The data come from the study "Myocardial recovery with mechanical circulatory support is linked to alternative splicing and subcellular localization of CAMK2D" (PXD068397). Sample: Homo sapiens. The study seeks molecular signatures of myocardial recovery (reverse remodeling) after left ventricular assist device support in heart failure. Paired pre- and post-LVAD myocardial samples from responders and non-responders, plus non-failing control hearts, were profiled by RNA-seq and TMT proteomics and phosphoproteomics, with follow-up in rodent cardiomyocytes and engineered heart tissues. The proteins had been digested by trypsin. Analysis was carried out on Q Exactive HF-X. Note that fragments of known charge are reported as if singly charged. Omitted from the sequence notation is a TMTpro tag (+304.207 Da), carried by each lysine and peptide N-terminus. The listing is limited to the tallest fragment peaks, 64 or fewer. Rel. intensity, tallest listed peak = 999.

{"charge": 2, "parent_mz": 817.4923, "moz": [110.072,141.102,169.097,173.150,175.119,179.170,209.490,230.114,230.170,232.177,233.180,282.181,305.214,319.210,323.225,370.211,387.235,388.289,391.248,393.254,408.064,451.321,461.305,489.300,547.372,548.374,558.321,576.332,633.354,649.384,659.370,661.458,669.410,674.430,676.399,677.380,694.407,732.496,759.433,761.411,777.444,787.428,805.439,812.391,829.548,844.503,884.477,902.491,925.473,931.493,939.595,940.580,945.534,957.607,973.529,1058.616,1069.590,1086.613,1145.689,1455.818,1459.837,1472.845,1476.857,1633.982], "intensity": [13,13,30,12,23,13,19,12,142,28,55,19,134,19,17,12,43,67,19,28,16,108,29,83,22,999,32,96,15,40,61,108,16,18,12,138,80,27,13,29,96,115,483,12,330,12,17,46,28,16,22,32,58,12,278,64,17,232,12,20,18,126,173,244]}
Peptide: PSSTQPALPK 0.99
Monoisotopic mass: 1632.9696 Da | Error: +0.3 ppm | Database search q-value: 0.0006 | Protein match: NADH dehydrogenase [ubiquinone] iron-sulfur protein 7, mitochondrial (NDUFS7, O75251) | Location: 39-48 | Measured neutral mass: 1632.970 Da | Cleavage: one end was not made by the enzyme
Identified fragments:
y1	451.321
y2	548.374
y3	661.458
y4	732.496
y5	829.548
y6	957.607
y8	1145.689
b2	489.300
b3	576.332
b4	677.380
b5	805.439
b6	902.491
b7	973.529
b8	1086.613
y6-NH3	940.580
b3-H2O	558.321
b4-H2O	659.370
b5-H2O	787.428
b6-H2O	884.477
b8-NH3	1069.590
a2	461.305
a4	649.384
a5	777.444
a7	945.534
a8	1058.616
p	1633.982
int PA-CO	141.102
int PA	169.097
int TQ	230.114
int PAL	282.181
cleaved tag	305.214